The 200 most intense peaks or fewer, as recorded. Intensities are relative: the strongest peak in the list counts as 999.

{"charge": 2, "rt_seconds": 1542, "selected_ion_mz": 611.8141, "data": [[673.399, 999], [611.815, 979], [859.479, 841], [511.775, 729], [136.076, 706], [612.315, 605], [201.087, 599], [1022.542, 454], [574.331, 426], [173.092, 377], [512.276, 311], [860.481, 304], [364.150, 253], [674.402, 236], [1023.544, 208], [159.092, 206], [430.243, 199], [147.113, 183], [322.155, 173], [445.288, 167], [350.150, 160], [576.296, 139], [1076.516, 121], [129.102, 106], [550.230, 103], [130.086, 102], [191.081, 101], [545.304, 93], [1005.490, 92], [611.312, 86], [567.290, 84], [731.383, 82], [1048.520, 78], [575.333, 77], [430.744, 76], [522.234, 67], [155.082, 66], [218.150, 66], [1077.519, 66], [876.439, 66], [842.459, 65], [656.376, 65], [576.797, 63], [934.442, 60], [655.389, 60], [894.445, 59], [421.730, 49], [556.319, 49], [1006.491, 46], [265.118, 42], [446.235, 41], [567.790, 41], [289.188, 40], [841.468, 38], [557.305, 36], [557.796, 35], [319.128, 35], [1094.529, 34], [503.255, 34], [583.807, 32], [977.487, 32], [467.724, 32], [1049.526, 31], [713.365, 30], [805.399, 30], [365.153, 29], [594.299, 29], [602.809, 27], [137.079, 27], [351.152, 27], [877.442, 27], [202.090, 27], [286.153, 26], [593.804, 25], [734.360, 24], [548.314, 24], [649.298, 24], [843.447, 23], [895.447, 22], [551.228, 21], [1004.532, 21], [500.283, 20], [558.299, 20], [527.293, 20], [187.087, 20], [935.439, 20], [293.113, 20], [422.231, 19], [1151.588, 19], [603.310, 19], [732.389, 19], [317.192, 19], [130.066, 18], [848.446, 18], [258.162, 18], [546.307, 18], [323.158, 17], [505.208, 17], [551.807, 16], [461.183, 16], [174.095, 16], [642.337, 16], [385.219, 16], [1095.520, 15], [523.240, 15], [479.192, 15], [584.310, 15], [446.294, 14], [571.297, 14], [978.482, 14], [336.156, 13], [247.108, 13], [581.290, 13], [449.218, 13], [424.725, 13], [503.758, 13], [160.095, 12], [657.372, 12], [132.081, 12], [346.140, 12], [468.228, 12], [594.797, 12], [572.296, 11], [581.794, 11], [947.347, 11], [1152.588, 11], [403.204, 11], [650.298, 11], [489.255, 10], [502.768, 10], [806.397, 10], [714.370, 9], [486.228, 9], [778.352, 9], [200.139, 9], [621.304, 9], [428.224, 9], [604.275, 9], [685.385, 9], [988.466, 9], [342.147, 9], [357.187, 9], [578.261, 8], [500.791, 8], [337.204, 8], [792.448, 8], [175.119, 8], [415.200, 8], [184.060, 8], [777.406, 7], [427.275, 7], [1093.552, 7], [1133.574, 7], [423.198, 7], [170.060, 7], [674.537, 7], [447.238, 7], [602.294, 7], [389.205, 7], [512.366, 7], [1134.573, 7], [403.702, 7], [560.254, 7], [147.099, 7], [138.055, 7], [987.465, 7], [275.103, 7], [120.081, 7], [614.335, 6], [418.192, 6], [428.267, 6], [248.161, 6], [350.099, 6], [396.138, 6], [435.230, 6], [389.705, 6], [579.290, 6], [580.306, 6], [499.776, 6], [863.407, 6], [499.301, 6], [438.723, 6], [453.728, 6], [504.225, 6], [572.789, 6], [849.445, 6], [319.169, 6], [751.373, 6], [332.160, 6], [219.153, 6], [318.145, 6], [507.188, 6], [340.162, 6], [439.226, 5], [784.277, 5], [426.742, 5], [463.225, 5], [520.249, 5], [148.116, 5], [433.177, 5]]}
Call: AEYWVERAAK (high)
Elemental formula: C56H83N15O16; Calculated mass: 1221.6142 Da; Precursor mass error: -0.5 ppm; Intensity explained: 86%; Cleavages seen: 9 of 9; Precursor neutral mass: 1221.614 Da; Residues the ladder does not order: none
Annotation:
| m/z | ion |
|---|---|
| 129.102 | y1-H2O |
| 130.086 | y1-NH3 |
| 136.076 | imm Y |
| 137.079 | imm Y isotope |
| 147.113 | y1 |
| 148.116 | y1 isotope |
| 159.092 | imm W |
| 160.095 | imm W isotope |
| 173.092 | a2 |
| 174.095 | a2 isotope |
| 200.139 | y2-H2O |
| 201.087 | b2 |
| 202.090 | b2 isotope |
| 218.150 | y2 |
| 219.153 | y2 isotope |
| 258.162 | internal-WV-CO |
| 265.118 | internal-EY-CO |
| 275.103 | internal-EY-H2O |
| 286.153 | internal-WV |
| 289.188 | y3 |
| 293.113 | internal-EY |
| 322.155 | internal-YW-CO |
| 323.158 | internal-YW-CO isotope |
| 336.156 | a3 |
| 337.204 | y6 2+ |
| 346.140 | b3-H2O |
| 350.150 | internal-YW |
| 351.152 | internal-YW isotope |
| 357.187 | internal-ERA |
| 364.150 | b3 |
| 365.153 | b3 isotope |
| 385.219 | internal-VER |
| 415.200 | internal-WVE |
| 421.730 | y7-NH3 2+ |
| 422.231 | y7-NH3 2+ isotope |
| 427.275 | y4-H2O |
| 428.224 | internal-ERAA |
| 430.243 | y7 2+ |
| 430.744 | y7 2+ isotope |
| 445.288 | y4 |
| 446.294 | y4 isotope |
| 449.218 | internal-YWV |
| 461.183 | internal-EYW-H2O |
| 467.724 | b7 2+ |
| 468.228 | b7 2+ isotope |
| 479.192 | internal-EYW |
| 502.768 | y8-H2O 2+ |
| 511.775 | y8 2+ |
| 512.276 | y8 2+ isotope |
| 522.234 | a4 |
| 523.240 | a4 isotope |
| 550.230 | b4 |
| 551.228 | b4 isotope |
| 556.319 | y5-H2O |
| 557.305 | y5-NH3 |
| 567.290 | y9-H2O 2+ |
| 567.790 | y9-H2O 2+ isotope |
| 571.297 | internal-WVER |
| 574.331 | y5 |
| 575.333 | y5 isotope |
| 576.296 | y9 2+ |
| 576.797 | y9 2+ isotope |
| 578.261 | internal-EYWV |
| 602.809 | precursor-H2O 2+ |
| 603.310 | precursor-H2O 2+ isotope |
| 611.815 | precursor 2+ |
| 612.315 | precursor 2+ isotope |
| 621.304 | a5 |
| 649.298 | b5 |
| 650.298 | b5 isotope |
| 655.389 | y6-H2O |
| 656.376 | y6-NH3 |
| 673.399 | y6 |
| 674.402 | y6 isotope |
| 841.468 | y7-H2O |
| 842.459 | y7-NH3 |
| 859.479 | y7 |
| 860.481 | y7 isotope |
| 934.442 | b7 |
| 935.439 | b7 isotope |
| 987.465 | b8-H2O |
| 1004.532 | y8-H2O |
| 1022.542 | y8 |
| 1023.544 | y8 isotope |
| 1048.520 | a9 |
| 1049.526 | a9 isotope |
| 1076.516 | b9 |
| 1077.519 | b9 isotope |
| 1133.574 | y9-H2O |
| 1134.573 | y9-H2O isotope |
| 1151.588 | y9 |
| 1152.588 | y9 isotope |

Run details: Recorded for this sample: run type: standard. Fragmentation used: HCD. These are synthetic peptides, not a digest.